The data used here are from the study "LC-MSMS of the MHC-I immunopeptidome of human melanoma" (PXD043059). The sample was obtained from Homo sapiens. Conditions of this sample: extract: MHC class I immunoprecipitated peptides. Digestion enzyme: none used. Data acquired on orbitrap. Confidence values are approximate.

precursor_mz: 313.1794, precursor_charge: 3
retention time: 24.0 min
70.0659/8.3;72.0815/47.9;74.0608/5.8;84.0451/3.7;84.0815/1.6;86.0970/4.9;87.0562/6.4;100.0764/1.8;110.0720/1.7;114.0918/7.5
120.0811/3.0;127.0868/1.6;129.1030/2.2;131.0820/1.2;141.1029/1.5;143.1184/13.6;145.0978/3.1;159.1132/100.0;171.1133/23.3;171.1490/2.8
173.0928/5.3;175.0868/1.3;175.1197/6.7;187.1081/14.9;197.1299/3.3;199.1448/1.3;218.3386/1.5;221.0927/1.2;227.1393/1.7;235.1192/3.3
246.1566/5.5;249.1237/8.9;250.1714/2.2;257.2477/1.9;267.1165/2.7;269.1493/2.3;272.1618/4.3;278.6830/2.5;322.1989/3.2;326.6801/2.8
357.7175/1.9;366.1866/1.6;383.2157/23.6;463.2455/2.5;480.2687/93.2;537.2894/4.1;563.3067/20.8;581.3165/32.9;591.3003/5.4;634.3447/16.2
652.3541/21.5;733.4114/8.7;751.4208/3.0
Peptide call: SVVATPHAR (almost certain, 99%)
PTMs: none
Molecular formula: C40H68N14O12
Share of listed intensity explained: 86%
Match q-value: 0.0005
From protein: Amyloid-beta A4 precursor protein-binding family A member 3 (APBA3, O96018)
Protein positions: 533-541
Order taken from the database: S1-V2
Ions assigned:
ion	m/z
a2	159.1132
y4	480.2687
imm V	72.0815
y5	581.3165
y3	383.2157
int(VA)	171.1133
y6	652.3541
y5-H2O	563.3067
y6-H2O	634.3447
b2	187.1081
int(VA-CO)	143.1184
y7-H2O	733.4114
imm P	70.0659
y1	175.1197
imm T	74.0608
y2	246.1566
int(AT)	173.0928
int(VAT)	272.1618
int(PH)	235.1192
int(AT-CO)	145.0978
y7	751.4208
int(VV-CO)	171.1490
y6++	326.6801
y4-NH3	463.2455
imm H	110.0720
y3-NH3	366.1866
int(VV)	199.1448